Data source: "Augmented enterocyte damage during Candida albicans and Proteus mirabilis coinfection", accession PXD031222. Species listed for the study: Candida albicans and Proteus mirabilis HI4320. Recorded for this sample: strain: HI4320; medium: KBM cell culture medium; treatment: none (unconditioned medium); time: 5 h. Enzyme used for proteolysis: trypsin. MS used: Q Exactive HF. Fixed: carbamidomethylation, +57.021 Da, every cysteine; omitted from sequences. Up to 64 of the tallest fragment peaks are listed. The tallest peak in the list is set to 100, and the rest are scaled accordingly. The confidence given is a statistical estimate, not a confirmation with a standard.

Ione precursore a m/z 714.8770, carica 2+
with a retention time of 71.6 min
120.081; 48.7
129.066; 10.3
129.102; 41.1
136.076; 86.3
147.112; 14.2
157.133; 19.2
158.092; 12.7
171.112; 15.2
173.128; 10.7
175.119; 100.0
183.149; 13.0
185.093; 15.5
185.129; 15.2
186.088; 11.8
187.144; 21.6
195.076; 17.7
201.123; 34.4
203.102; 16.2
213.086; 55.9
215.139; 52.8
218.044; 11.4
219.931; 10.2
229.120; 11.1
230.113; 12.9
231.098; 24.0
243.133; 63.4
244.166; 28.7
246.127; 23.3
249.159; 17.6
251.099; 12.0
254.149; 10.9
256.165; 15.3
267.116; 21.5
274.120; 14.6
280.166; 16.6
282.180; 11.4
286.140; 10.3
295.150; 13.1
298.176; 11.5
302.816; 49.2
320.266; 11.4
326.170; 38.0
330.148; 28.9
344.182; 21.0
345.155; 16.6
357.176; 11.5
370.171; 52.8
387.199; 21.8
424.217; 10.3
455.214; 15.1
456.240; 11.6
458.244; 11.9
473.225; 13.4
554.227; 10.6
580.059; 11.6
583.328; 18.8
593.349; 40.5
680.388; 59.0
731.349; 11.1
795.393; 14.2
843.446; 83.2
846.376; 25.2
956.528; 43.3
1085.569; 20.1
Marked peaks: 175.12: y(1) +R; 593.35: y(5); 680.39: y(6) +S; 843.45: y(7) +Y; 956.53: y(8) +I; 1085.57: y(9) +E; 231.10: b(2) +ET; 344.18: b(3) +L; 473.23: b(4) +E; 158.09: y(1)-NH3; 295.15: y(2)-NH3; 213.09: b(2)-H2O; 326.17: b(3)-H2O; 455.21: b(4)-H2O; 731.35: b(6)-H2O; 203.10: a(2); 157.13: int(LA-CO); 185.09: int(SP); 185.13: int(LA); 187.14: int(TL-CO); 215.14: int(TL); 243.13: int(LE); 280.17: int(SPL-H2O); 282.18: int(PLA); 298.18: int(SPL); 136.08: imm Y
Peptide call: ETLEIYSPLAHR - 0.99
PTMs: none
Formula: C64H101N17O20
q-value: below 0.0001
Order taken from the database: E1-T2, P8-H11